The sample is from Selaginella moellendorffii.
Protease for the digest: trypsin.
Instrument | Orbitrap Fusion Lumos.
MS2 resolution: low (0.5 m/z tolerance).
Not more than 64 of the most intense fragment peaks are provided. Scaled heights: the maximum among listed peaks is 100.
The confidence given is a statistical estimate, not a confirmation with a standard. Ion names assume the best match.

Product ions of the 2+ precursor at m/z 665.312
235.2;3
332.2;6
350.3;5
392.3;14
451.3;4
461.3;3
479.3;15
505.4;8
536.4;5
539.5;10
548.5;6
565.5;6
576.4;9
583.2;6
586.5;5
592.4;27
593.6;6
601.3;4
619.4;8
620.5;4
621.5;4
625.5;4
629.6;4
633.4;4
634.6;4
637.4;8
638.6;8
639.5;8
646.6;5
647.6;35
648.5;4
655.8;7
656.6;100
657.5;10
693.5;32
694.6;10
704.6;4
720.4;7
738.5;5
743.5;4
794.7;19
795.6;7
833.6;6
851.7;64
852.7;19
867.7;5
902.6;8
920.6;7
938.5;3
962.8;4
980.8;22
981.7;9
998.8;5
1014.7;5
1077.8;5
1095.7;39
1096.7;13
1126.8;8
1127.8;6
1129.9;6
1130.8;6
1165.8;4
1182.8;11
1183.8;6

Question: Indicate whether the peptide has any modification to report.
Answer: No.

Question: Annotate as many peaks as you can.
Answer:
y4	392.3
y5 +I	505.4
y6 +S	592.4
y7 +T	693.5
y8 +T	794.7
y9 +G	851.7
y10 +E	980.8
y11 +D	1095.7
y11^2	548.5
y12 +S	1182.8
b2 +FS	235.2
b3 +D	350.3
b4 +E	479.3
b5 +G	536.4
b6 +T	637.4
b7 +T	738.5
b9 +SI	938.5
y9-H2O	833.6
y10-H2O	962.8
y11-H2O	1077.8
y11-H2O^2	539.5
b3-H2O	332.2
b4-H2O	461.3
b6-H2O	619.4
b7-H2O	720.4
b9-H2O	920.6
a4	451.3
p-H2O^2	656.6
y6 iso1	593.6
b6-H2O iso1	620.5
y7 iso1	694.6
y8 iso1	795.6
y9 iso1	852.7
y10 iso1	981.7
y11 iso1	1096.7

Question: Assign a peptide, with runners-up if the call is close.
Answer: FSDEGTTSISGTK (prob. 0.99)

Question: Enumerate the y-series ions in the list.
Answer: y4, y5, y6, y7, y8, y9, y10, y11 and y12.

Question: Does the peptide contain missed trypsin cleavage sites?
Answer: None present.

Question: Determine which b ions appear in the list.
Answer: b2, b3, b4, b5, b6, b7 and b9.

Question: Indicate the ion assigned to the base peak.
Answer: mz=656.6; ion=p-H2O^2; description=the whole peptide after loss of water